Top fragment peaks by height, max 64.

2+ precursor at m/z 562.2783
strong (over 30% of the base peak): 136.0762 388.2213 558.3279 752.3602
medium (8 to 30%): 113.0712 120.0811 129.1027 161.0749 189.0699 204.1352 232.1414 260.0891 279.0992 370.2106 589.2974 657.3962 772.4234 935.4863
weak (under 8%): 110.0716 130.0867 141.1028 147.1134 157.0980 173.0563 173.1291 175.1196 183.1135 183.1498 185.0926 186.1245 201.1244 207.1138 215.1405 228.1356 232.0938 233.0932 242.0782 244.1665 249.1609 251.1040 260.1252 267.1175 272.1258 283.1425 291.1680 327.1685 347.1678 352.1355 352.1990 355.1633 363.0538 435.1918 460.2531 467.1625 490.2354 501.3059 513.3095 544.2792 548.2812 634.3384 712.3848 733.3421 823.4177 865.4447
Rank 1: GMYDVGLPSGK (99%)
Calculated mass: 1122.5379 Da; Intensity explained: 64%; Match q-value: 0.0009; Observed mass: 1122.542 Da; Order taken from the database: G1-M2
Fragment ions: y1-H2O (129.1027), y1-NH3 (130.0867), imm Y (136.0762), y1 (147.1134), internal-VG (157.0980), a2 (161.0749), internal-PS (185.0926), y2-H2O (186.1245), b2 (189.0699), y2 (204.1352), internal-YD-CO (251.1040), internal-DVG (272.1258), internal-YD (279.0992), y3 (291.1680), b3 (352.1355), y4-H2O (370.2106), y4 (388.2213), internal-YDVG (435.1918), b4 (467.1625), y5 (501.3059), y6 (558.3279), y7 (657.3962), y8 (772.4234), y9 (935.4863)

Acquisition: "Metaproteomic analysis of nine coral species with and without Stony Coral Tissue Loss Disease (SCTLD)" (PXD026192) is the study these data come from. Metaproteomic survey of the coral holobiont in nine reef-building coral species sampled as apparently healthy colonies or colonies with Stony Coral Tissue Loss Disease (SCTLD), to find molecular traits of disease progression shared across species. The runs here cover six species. Peptides were generated by digestion with trypsin. Mass spectrometer: Orbitrap Fusion Lumos.